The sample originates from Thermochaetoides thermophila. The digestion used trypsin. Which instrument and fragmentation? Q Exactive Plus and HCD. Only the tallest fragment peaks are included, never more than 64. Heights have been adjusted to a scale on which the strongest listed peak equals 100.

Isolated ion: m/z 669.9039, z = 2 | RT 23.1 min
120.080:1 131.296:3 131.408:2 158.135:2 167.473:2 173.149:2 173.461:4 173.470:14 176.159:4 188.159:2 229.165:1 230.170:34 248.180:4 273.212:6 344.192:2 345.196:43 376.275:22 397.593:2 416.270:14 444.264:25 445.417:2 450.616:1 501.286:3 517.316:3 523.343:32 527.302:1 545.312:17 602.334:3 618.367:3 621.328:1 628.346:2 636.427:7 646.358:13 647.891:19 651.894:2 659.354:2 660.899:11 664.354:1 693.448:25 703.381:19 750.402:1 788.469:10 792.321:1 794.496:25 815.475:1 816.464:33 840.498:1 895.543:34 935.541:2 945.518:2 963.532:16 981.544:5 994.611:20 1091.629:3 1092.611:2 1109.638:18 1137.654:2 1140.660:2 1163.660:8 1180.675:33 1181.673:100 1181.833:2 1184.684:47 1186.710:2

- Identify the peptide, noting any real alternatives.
  * [TMT6plex]-DVTTGIFK[TMT6plex] (confident)

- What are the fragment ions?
  345.20 = b1, 230.17 = whole tag, 895.54 = y6, 816.46 = b6, 523.34 = y2, 693.45 = y4, 794.50 = y5, 444.26 = b2, 376.28 = y1, 994.61 = y7, 703.38 = b5, 545.31 = b3, 963.53 = b7, 416.27 = a2, 646.36 = b4, 660.90 = parent-H2O^2, 788.47 = a6, 636.43 = y3, 517.32 = a3, 618.37 = a4, 628.35 = b4-H2O, 935.54 = a7, 945.52 = b7-H2O, 120.08 = imm. F, 527.30 = b3-H2O